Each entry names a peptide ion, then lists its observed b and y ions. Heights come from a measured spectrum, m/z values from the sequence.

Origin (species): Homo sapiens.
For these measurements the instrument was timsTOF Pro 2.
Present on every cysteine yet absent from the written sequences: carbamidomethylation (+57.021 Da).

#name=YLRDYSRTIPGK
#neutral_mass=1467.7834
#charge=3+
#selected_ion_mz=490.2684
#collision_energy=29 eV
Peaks
* 661.85;100 "b11^2+"
* 584.81;90 "b9^2+"
* 528.27;40 "b8^2+"
* 301.19;20 "y3"
* 548.28;13 "b4"
* 274.64;9 "b4^2+"
* 798.38;9 "b6"
* 461.26;9 "y8^2+"
* 633.34;8 "b10^2+"
* 336.21;7 "y6^2+"
* 414.27;7 "y4"
* 277.15;6 "b2"
* 204.13;5 "y2"
* 1036.54;5 "y9"
* 711.35;5 "b5"
* 477.74;5 "b7^2+"
* 518.77;5 "y9^2+"
* 596.83;5 "y10^2+"
* 954.48;5 "b7"
* 653.37;4 "y11^2+"
* 379.73;4 "y7^2+"
* 515.32;4 "y5"
* 1168.61;4 "b9"
* 433.26;4 "b3"
* 921.52;4 "y8"
* 671.42;2 "y6"
* 1055.53;2 "b8"
* 758.45;1 "y7"

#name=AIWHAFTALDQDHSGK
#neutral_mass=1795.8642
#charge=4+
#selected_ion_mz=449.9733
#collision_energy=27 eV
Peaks
* 970.46;100 "y9"
* 414.21;91 "b7^2+"
* 450.21;91 "y8^2+"
* 671.31;70 "y6"
* 291.17;62 "y3"
* 428.23;60 "y4"
* 786.34;58 "y7"
* 579.30;42 "b5"
* 899.42;37 "y8"
* 1071.51;35 "y10"

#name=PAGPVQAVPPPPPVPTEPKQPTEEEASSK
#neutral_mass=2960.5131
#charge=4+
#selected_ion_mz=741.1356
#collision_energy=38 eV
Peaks
* 829.40;100 "y15^2+"
* 650.30;85 "y6"
* 975.99;82 "y18^2+"
* 1156.62;79 "b23^2+"
* 927.46;67 "y17^2+"
* 665.83;63 "y12^2+"
* 1121.57;62 "y21^2+"
* 1024.51;55 "y19^2+"
* 226.12;52 "b3"
* 422.24;51 "b5"
* 621.34;50 "b7"
* 1073.04;47 "y20^2+"
* 1011.56;46 "b11"
* 550.30;45 "b6"
* 1330.65;37 "y12"
* 914.51;33 "b10"
* 720.40;30 "b8"
* 977.44;27 "y9"
* 1041.57;24 "b21^2+"
* 521.26;23 "y5"